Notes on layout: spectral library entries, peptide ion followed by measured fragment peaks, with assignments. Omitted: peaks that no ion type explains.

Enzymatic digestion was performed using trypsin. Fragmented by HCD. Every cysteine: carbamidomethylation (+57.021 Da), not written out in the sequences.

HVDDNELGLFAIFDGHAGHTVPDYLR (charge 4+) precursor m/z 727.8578
201.123	37	int TV
209.140	29	a2
213.086	13	int PD
219.112	22	int FA
233.165	23	int LF-CO
237.135	35	b2
261.159	14	int LF
266.123	13	int GHA
300.156	31	int ELG
318.180	13	int GLF
376.149	11	int PDY
412.181	12	b7^2+
440.692	12	b8^2+
451.266	85	y3
467.184	13	b4
581.231	28	b5
646.317	13	y5-NH3
661.834	24	y12^2+
663.345	93	y5
682.275	13	a6
710.270	83	b6
719.346	15	y13^2+
762.418	21	y6
792.879	22	y14^2+
849.424	14	y15^2+
880.377	100	b8
884.945	14	y16^2+
885.443	16	y16^2+ iso1
958.476	11	y17^2+
993.463	47	b9
1000.519	26	y8
1057.542	55	y9
1128.577	45	y10
1322.666	13	y12
Confidence: 99%